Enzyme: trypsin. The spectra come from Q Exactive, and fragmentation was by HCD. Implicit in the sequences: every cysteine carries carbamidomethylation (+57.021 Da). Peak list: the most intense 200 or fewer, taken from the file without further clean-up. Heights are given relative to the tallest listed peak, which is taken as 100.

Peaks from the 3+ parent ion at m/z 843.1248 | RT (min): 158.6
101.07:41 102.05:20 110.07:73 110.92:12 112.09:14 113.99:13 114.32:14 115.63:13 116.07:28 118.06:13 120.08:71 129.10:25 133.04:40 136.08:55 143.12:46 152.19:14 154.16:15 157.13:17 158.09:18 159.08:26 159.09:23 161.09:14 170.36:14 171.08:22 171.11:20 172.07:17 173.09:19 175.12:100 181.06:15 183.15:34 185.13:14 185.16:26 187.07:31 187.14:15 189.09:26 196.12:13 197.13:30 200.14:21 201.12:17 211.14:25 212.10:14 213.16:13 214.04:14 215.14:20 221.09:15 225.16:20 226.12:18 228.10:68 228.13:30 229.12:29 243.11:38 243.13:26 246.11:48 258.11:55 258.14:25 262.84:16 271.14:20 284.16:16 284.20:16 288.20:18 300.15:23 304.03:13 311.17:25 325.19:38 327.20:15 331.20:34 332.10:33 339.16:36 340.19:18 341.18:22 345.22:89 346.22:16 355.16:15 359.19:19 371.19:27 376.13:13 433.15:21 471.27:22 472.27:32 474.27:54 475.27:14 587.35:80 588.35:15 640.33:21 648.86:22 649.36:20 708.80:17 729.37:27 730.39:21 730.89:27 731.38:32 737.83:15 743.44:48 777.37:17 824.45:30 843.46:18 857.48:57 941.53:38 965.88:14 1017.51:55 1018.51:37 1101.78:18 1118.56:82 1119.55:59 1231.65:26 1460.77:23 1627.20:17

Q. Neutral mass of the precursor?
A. The m/z less the proton mass (1.00728), all multiplied by 3, is 2526.353 Da.

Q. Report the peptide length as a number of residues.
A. The peptide has 24 residues.

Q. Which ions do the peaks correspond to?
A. 175.12 is y1 +R, 288.20 is y2 +I, 345.22 is y3 +G, 474.27 is y4 +E, 587.35 is y5 +L, 743.44 is y7 +GV, 857.48 is y8 +N, 1017.51 is y9 +C, 1118.56 is y10 +T, 1231.65 is y11 +L, 189.09 is b2 +TS, 246.11 is b3 +G, 359.19 is b4 +L, 472.27 is b5 +L, 729.37 is b8 +DAA, 941.53 is b10 +LV, 158.09 is y1-NH3, 171.08 is b2-H2O, 228.10 is b3-H2O, 341.18 is b4-H2O, 640.33 is b7-H2O, 824.45 is b9-H2O, 161.09 is a2, 331.20 is a4, 258.11 is internal DAA, 258.14 is internal SGL, 271.14 is internal NGV, 284.20 is internal GLL, 300.15 is internal LDA, 327.20 is internal VLN, 332.10 is internal CNG, 371.19 is internal LDAA, 433.15 is internal TCNG, 101.07 is imm. Q, 102.05 is imm. E, 112.09 is imm. R-NH3, 133.04 is imm. C(cam), 346.22 is y3 13C, 475.27 is y4 13C, 588.35 is y5 13C, 1018.51 is y9 13C

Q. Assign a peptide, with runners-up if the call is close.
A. TSGLLDAALVLNQLTCNGVLEGIR
Match probability: 99%
Also possible: none

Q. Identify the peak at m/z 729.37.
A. m/z 729.37 is assigned as b8, that is, the first 8 residues (TSGLLDAA), charge 1+.

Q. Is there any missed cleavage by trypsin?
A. The peptide contains none.